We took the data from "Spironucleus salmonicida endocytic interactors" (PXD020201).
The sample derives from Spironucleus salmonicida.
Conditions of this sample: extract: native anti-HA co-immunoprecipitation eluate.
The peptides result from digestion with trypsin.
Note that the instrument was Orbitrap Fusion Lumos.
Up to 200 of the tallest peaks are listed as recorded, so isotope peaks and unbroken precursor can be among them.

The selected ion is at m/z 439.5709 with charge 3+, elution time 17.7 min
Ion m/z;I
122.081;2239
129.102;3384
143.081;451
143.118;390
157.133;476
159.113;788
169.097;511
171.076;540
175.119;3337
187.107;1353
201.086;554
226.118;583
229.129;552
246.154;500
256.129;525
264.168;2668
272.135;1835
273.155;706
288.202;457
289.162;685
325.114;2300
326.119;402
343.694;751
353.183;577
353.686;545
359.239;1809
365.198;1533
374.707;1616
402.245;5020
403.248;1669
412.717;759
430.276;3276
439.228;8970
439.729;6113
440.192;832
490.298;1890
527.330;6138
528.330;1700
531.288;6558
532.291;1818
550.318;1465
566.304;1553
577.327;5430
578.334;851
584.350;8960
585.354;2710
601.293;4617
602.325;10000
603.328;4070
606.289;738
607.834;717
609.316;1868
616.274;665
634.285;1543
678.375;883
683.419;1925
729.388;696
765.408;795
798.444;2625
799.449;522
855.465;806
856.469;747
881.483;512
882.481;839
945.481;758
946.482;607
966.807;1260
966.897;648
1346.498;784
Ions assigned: 175.119 y1 | 246.154 y2 | 359.239 y3 | 430.276 y4 | 527.330 y5 | 264.168 y5^2 | 584.350 y6 | 683.419 y7 | 798.444 y8 | 945.481 y9 | 609.316 y12^2 | 187.107 b2 | 634.285 b6 | 229.129 y2-NH3 | 881.483 y9-CH4SO | 169.097 b2-H2O | 226.118 b3-H2O | 616.274 b6-H2O | 159.113 a2 | 606.289 a6 | 273.155 int SGK | 528.330 y5+i | 585.354 y6+i | 799.449 y8+i | 946.482 y9+i
Peptide: VSGKM(ox)DVGPALAR
Probability: 0.99
PTMs: oxidation on M5
Theoretical neutral mass: 1315.6918 Da
Error: -0.7 ppm
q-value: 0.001